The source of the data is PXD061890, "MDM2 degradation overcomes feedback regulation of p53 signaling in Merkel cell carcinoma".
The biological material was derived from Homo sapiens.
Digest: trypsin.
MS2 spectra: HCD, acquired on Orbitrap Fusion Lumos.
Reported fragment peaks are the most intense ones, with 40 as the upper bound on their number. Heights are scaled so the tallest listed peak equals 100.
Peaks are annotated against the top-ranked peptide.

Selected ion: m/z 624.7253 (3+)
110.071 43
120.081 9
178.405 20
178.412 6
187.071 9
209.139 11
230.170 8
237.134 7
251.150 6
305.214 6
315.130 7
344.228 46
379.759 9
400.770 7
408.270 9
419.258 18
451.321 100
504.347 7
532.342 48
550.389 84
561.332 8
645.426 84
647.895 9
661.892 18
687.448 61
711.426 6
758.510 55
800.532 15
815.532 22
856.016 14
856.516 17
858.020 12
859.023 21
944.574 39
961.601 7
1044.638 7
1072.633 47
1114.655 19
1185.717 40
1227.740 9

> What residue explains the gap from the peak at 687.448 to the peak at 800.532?
The difference is 113.084, which corresponds to leucine or isoleucine (L/I), residue mass 113.084.

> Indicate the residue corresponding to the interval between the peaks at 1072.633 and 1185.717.
Observed difference: 113.084. Matching residue: leucine or isoleucine (L/I). Residue mass: 113.084.

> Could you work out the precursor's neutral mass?
It comes to 1871.154 Da, via (m/z − 1.00728) × 3.

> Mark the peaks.
y1	451.321
y2	550.389
y3	687.448
y3(2+)	344.228
y4	800.532
y4(2+)	400.770
y7	1114.655
y8	1227.740
b1	419.258
b2	532.342
b3	645.426
b4	758.510
b5	815.532
b6	944.574
b7	1072.633
b8	1185.717
b9(2+)	661.892
b10(2+)	711.426
a2	504.347
a7	1044.638
internal GE	187.071
internal HV-28	209.139
internal HV	237.134
internal LH	251.150
internal GEQ	315.130
immonium H	110.071
intact tag	305.214

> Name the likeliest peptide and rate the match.
[+304.2071]-NILIGEQLHVK[+304.2071] (confidence 0.99)

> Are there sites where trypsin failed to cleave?
Missed cleavages: none.

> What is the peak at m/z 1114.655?
m/z 1114.655 is due to y7, that is, the last 7 residues (GEQLHVK), charge 1+.